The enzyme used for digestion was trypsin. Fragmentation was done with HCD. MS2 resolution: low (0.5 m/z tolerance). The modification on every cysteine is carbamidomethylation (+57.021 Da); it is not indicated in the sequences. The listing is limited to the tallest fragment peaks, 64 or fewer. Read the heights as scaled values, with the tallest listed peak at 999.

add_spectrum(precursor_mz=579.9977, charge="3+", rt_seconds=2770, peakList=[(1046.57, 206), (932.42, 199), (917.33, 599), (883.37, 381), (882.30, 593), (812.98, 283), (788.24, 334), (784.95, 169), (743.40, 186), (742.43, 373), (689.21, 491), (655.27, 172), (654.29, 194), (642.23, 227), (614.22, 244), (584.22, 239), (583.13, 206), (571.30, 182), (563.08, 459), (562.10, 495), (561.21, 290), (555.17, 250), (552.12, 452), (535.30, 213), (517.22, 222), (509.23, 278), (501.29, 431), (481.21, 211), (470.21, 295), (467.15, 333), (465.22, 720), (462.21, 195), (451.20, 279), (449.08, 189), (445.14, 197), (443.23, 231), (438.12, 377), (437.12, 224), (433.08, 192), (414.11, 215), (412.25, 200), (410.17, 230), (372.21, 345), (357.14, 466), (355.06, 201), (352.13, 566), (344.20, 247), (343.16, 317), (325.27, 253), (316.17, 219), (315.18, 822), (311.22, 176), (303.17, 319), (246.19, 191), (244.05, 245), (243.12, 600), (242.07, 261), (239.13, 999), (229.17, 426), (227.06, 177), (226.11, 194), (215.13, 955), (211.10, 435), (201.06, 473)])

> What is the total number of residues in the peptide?
16 residues.

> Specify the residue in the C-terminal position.
V (valine).

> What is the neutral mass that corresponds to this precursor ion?
Result 1736.971 Da; calc: (m/z − 1.00728) × 3.

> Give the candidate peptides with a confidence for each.
LDQLIDQAQASVIKPV [confident]

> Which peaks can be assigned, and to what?
y2 at 215.13 | y3 at 343.16 | y5 at 555.17 | y15++ at 812.98 | b2 at 229.17 | b3 at 357.14 | b4 at 470.21 | b8++ at 449.08 | y3-H2O at 325.27 | b2-H2O at 211.10 | a2 at 201.06 | y6 or b12++ at 642.23

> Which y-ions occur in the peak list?
y2, y3, y5 and y15.

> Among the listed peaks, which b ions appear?
b2, b3, b4 and b8.